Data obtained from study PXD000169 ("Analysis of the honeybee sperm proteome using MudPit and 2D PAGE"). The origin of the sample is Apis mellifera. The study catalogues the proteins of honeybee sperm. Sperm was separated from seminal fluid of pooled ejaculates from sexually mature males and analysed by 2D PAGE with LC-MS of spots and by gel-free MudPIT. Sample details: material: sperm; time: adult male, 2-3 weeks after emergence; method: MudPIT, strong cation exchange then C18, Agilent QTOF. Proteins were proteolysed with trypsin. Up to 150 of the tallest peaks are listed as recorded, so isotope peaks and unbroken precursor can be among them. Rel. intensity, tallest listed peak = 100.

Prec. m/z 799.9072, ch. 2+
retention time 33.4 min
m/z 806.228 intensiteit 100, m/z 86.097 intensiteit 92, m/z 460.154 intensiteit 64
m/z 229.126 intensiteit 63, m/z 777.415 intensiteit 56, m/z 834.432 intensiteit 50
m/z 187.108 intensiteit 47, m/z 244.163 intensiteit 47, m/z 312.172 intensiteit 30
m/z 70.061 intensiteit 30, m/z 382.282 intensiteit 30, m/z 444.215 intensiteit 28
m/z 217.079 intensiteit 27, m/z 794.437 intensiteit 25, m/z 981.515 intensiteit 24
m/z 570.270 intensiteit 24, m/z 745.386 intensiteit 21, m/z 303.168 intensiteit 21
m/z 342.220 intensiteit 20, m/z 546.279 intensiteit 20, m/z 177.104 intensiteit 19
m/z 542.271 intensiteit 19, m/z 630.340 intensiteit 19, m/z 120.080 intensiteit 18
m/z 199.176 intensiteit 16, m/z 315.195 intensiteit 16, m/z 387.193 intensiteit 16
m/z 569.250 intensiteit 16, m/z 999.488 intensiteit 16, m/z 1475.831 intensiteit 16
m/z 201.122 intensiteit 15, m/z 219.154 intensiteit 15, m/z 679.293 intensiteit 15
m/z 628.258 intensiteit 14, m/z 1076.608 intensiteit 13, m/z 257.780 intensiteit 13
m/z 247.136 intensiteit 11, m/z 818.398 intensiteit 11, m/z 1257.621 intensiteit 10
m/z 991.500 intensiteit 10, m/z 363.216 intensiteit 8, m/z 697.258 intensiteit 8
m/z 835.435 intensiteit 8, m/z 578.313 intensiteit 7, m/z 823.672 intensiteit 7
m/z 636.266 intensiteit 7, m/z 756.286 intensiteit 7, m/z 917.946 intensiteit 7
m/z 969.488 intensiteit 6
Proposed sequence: DLIEFFGFVSEAPK (confidence 0.99)
Formula: C77H111N15O22
Calculated monoisotopic mass: 1597.8028 Da
Precursor error: -1.9 ppm
Share of listed intensity explained: 37%
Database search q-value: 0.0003
Taxon: Apis mellifera
Order not shown by the fragments: D1-L2, E4-F5, V9-E11, P13-K14
Interpreted peaks: 244.163 is y2; 315.195 is y3; 630.340 is y6; 777.415 is y7; 834.432 is y8; 981.515 is y9; 1257.621 is y11; 229.126 is b2; 969.488 is b8; 201.122 is a2; 387.193 is int(VSEA); 86.097 is immonium L/I; 120.080 is immonium F; 835.435 is y8 iso1